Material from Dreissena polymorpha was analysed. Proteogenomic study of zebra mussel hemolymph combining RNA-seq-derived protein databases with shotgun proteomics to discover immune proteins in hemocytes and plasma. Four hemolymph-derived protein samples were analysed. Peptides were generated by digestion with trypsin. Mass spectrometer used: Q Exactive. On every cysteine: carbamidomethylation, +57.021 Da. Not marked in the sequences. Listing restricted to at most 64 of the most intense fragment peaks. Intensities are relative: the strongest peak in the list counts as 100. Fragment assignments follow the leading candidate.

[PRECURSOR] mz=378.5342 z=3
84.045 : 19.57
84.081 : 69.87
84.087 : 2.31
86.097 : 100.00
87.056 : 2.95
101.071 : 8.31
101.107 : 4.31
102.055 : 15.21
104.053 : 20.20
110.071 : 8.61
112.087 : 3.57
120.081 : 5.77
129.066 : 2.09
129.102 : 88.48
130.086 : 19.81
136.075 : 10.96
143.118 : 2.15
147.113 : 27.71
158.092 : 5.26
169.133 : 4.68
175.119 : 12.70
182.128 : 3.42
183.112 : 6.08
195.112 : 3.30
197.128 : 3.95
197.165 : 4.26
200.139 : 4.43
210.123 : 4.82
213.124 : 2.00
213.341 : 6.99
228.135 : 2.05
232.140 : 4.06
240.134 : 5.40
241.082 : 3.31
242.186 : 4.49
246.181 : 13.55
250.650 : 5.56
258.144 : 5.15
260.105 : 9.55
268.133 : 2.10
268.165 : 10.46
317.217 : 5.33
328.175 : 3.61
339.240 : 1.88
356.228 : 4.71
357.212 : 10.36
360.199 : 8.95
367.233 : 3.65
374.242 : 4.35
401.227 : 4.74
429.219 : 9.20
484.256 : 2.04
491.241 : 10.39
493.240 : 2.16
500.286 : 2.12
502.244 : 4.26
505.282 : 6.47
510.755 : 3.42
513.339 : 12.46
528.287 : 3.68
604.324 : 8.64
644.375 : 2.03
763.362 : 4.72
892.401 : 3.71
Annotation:
* 84.045 = immonium E-H2O
* 84.081 = immonium K-NH3
* 86.097 = immonium L/I
* 101.071 = immonium Q
* 101.107 = immonium K
* 102.055 = immonium E
* 104.053 = immonium M
* 129.102 = y1-H2O
* 130.086 = y1-NH3
* 147.113 = y1
* 242.186 = b2
* 246.181 = y2
* 356.228 = y3-H2O
* 357.212 = y3-NH3
* 374.242 = y3
* 502.244 = y8-NH3^2
* 505.282 = y4
* 510.755 = y8^2
* 763.362 = y6
* 892.401 = y7
Interpretation: IKEEEMQVK - 99%
Formula: C48H84N12O17S | Precursor mass error: +0.8 ppm | Intensity explained: 65% | Backbone bonds with an ion: 7 of 8 | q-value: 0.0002 | Taxon: Dreissena polymorpha | Observed mass: 1132.581 Da